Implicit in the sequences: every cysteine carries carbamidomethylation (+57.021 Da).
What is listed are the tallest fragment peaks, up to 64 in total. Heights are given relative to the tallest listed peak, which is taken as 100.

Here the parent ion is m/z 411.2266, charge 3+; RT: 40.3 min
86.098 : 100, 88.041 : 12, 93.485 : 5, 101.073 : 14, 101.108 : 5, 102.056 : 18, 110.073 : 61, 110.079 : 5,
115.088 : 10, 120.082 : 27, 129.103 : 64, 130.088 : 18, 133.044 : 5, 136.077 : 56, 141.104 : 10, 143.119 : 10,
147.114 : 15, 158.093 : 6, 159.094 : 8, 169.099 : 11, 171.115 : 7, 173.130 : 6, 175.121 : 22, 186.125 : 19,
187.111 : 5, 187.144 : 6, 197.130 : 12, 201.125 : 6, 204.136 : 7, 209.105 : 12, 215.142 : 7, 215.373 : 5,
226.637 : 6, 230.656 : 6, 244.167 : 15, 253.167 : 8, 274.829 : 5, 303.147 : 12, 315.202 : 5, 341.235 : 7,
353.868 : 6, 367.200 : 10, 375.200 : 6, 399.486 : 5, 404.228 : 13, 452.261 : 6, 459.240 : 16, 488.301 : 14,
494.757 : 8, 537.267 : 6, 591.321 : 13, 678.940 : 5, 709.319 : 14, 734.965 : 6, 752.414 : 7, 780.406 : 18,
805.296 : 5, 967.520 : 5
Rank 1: IRAFYEHAPK
Confidence in the match: 99%
Modifications: none
Molecular formula: C58H86N16O14
Monoisotopic mass: 1230.6509 Da
Precursor mass error: +5.7 ppm
Bonds covered: 6 of 9
Peak assignments: 147.114 y1; 244.167 y2; 315.202 y3; 452.261 y4; 226.637 y4^2+; 341.235 b3; 488.301 b4; 780.406 b6; 459.240 b7^2+; 494.757 b8^2+; 129.103 y1-H2O; 130.088 y1-NH3; 253.167 b2-NH3; 752.414 a6; 141.104 int AP-CO; 169.099 int AP; 209.105 int HA; 86.098 imm(L/I); 101.108 imm(K); 102.056 imm(E); 110.073 imm(H); 120.082 imm(F); 136.077 imm(Y)

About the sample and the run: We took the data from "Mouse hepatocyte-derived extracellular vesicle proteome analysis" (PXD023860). The sample comes from Mus musculus. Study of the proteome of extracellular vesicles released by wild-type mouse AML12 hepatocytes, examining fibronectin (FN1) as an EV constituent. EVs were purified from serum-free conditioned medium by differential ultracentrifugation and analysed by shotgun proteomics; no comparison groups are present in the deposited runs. Conditions of this sample: strain: AML12; material: extracellular vesicles from hepatocyte conditioned medium; genotype: wild type; medium: serum-free medium; time: 48 h conditioning; extract: ultracentrifugation EV pellet. Digestion: trypsin. Note that the instrument was Q Exactive.